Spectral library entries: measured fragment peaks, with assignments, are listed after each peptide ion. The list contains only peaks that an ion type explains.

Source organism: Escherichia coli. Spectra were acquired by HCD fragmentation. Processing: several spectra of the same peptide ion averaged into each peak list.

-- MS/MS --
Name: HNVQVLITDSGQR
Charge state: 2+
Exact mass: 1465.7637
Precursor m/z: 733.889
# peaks
110.071 -> 999 [immonium H]
175.118 -> 136 [y1]
235.082 -> 129 [b2-17]
252.108 -> 840 [b2]
333.166 -> 306 [b3-18]
351.177 -> 270 [b3]
447.229 -> 413 [y4]
479.233 -> 209 [b4]
663.305 -> 200 [y6]
776.384 -> 174 [y7]
889.468 -> 376 [y8]
988.536 -> 249 [y9]
1099.577 -> 55 [y10-17]
1116.597 -> 365 [y10]
1215.662 -> 381 [y11]
1329.712 -> 200 [y12]
Chance of being right: 99%

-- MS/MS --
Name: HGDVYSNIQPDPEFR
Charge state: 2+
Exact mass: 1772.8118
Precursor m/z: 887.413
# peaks
136.076 -> 29 [immonium Y]
167.093 -> 30 [a2]
175.119 -> 94 [y1]
195.087 -> 226 [b2]
272.124 -> 17 [internal GDV]
292.104 -> 68 [b3-18]
305.160 -> 13 [y2-17]
310.114 -> 233 [b3]
322.187 -> 219 [y2]
381.188 -> 106 [a4]
409.182 -> 227 [b4]
531.256 -> 30 [y4-17]
544.251 -> 50 [a5]
548.282 -> 999 [y4]
572.246 -> 132 [b5]
641.267 -> 15 [b6-18]
659.278 -> 44 [b6]
755.310 -> 19 [b7-18]
760.362 -> 202 [y6]
773.320 -> 61 [b7]
869.381 -> 16 [b8-17]
871.395 -> 41 [y7-17]
878.905 -> 19 [prec-17^2]
997.442 -> 20 [b9-17]
1001.505 -> 44 [y8]
1014.462 -> 137 [b9]
1115.546 -> 51 [y9]
1202.578 -> 113 [y10]
1208.531 -> 21 [b11-18]
1209.522 -> 23 [b11-17]
1226.543 -> 145 [b11]
1365.642 -> 117 [y11]
1464.707 -> 55 [y12]
1579.734 -> 49 [y13]
1580.738 -> 52 [y13 isotope]
1636.762 -> 78 [y14]
1637.762 -> 87 [y14 isotope]
Chance of being right: 99%

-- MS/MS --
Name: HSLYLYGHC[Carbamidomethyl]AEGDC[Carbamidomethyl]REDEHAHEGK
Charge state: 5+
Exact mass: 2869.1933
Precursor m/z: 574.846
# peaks
204.134 -> 659 [y2]
225.098 -> 855 [b2]
235.621 -> 259 [y4^2]
271.139 -> 215 [y5^2]
315.166 -> 499 [y3-18]
333.175 -> 271 [y3]
338.181 -> 249 [b3]
395.185 -> 299 [y7-18^2]
404.190 -> 299 [y7^2]
456.529 -> 999 [y11^3]
470.235 -> 541 [y4]
501.245 -> 600 [b4]
541.271 -> 471 [y5]
566.256 -> 318 [b9^2]
566.760 -> 411 [b9^2 isotope]
614.325 -> 359 [b5]
666.293 -> 535 [b11^2]
679.601 -> 215 [y17^3]
684.289 -> 425 [y11^2]
752.319 -> 227 [b13^2]
834.412 -> 323 [b7]
870.358 -> 305 [y15^2]
950.369 -> 252 [y16^2]
Chance of being right: 99%

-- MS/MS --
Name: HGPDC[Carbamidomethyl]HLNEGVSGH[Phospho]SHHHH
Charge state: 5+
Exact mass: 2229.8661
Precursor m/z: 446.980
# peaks
156.077 -> 999 [y1]
167.092 -> 101 [a2]
195.087 -> 395 [b2]
215.601 -> 70 [y3^2]
244.092 -> 58 [internal NE]
275.125 -> 553 [y2-18]
283.103 -> 145 [internal NEG-18]
293.135 -> 131 [y2]
298.096 -> 80 [internal C[Carbamidomethyl]H]
301.113 -> 91 [internal NEG]
352.632 -> 436 [b6^2]
407.167 -> 274 [b4]
409.174 -> 211 [b7^2]
430.194 -> 103 [y3]
466.195 -> 793 [b8^2]
508.182 -> 130 [y8^2]
530.717 -> 221 [b9^2]
550.716 -> 70 [b10-17^2]
559.227 -> 395 [b10^2]
567.196 -> 256 [b5]
567.251 -> 80 [y4]
636.273 -> 109 [y5-18]
704.256 -> 354 [b6]
817.341 -> 107 [b7]
Chance of being right: 99%